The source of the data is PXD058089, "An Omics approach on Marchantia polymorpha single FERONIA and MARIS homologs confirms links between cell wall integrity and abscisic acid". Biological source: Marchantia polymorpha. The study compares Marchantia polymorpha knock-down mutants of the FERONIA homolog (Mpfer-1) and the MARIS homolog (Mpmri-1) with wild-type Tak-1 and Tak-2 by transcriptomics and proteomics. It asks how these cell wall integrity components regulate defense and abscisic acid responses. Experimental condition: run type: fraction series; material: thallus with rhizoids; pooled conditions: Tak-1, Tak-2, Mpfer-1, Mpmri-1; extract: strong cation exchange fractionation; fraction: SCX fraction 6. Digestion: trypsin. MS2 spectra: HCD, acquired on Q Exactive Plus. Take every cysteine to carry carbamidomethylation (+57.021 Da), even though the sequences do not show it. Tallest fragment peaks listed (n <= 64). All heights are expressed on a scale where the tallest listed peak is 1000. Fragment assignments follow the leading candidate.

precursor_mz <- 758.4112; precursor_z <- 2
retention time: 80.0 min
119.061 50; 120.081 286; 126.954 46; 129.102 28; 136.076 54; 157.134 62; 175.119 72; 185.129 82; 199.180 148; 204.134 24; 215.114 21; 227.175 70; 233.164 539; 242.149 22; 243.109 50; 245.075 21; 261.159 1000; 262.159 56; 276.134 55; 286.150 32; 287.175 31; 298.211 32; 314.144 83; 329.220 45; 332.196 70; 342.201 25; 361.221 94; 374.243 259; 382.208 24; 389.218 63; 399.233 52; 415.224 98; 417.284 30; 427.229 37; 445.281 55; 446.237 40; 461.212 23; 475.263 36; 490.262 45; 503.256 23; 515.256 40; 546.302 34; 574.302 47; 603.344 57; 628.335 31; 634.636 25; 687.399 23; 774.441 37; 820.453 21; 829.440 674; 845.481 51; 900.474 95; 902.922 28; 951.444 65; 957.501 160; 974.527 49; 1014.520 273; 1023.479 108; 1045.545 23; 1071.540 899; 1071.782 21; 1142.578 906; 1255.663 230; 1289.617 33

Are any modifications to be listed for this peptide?
No.

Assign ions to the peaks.
imm(F) (120.081) | internal IA-28 (157.134) | y1 (175.119) | internal IA (185.129) | internal LI-28 (199.180) | internal LI (227.175) | a2 (233.164) | internal IAG (242.149) | internal AGGG (243.109) | b2 (261.159) | internal LIA (298.211) | internal IEV (342.201) | y3 (361.221) | b3 (374.243) | y7(2+) (415.224) | a4 (417.284) | b4 (445.281) | y4 (490.262) | y5 (603.344) | y13(2+) (628.335) | y7 (829.440) | y8 (900.474) | y9 (957.501) | y10 (1014.520) | y11 (1071.540) | y12 (1142.578) | y13 (1255.663)

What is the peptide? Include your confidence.
1) FLIAGGGAPEIEVSR 0.99

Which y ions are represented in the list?
y1, y3, y4, y5, y7, y8, y9, y10, y11, y12 and y13.